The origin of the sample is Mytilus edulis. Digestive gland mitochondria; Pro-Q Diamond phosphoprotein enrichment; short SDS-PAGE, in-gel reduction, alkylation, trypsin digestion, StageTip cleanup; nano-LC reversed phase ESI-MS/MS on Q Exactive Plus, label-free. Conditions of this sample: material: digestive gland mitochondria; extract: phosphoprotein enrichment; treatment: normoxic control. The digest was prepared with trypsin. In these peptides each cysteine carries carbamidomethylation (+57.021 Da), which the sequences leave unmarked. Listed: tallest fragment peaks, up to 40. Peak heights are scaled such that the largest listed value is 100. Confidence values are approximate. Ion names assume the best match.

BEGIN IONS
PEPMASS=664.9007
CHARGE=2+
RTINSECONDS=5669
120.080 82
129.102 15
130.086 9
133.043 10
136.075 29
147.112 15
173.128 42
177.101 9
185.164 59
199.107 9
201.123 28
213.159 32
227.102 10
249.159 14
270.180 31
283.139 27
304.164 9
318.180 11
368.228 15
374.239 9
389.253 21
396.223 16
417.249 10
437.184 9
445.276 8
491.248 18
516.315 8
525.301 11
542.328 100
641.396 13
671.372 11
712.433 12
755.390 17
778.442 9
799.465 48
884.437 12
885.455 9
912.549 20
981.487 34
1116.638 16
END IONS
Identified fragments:
mz,ion
147.112,y1
374.239,y3
445.276,y4
542.328,y5
641.396,y6
712.433,y7
799.465,y8
912.549,y9
1116.638,y11
213.159,b2
270.180,b3
417.249,b4
129.102,y1-H2O
130.086,y1-NH3
525.301,y5-NH3
185.164,a2
389.253,a4
173.128,IS-CO internal
201.123,IS internal
283.139,PAN internal
304.164,VGF internal
318.180,GFI internal
396.223,PANI internal
120.080,imm. F
Best candidate: LVGFISAVPANIK
Posterior probability: 0.99
Other contenders: none close
Elemental formula: C63H105N15O16
Monoisotopic mass: 1327.7864 Da
Matched intensity: 74%
Backbone bonds with an ion: 10 of 12
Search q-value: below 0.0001
Protein match: Glycylpeptide N-tetradecanoyltransferase (MEDL_43, A0A8S3PP09)
Species: Mytilus edulis
Observed mass: 1327.787 Da